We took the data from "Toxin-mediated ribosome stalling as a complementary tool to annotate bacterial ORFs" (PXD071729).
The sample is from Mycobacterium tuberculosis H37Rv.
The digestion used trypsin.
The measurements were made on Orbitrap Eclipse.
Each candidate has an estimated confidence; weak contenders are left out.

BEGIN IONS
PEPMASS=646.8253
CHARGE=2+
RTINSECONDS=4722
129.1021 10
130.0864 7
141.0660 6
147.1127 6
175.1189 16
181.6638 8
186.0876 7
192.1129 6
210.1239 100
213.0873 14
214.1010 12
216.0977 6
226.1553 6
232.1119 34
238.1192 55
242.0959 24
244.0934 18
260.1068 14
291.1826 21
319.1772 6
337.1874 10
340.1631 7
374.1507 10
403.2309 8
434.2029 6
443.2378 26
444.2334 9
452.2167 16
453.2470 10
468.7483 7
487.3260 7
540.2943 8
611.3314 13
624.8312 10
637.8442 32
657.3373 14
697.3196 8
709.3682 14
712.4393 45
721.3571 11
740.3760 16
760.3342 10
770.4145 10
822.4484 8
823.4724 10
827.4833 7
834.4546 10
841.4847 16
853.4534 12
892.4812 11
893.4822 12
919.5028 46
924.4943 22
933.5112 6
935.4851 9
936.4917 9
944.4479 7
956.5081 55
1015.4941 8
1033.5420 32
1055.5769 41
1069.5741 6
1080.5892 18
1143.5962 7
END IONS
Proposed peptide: C[+57.0215]VNPLSTAFQR - almost certain
Modified residues: carbamidomethylation on C1
Bonds covered: 5 of 10
Species: Mycobacterium tuberculosis
Residues whose order the peaks leave open: C1-V2, S6-Q10
Identified fragments:
- y(1)+, 175.1189
- y(6)+, 709.3682
- y(7)+, 822.4484
- y(8)+, 919.5028
- y(9)+, 1033.5420
- b(2)+, 260.1068
- b(3)+, 374.1507
- b(2)-H2O+, 242.0959
- a(2)+, 232.1119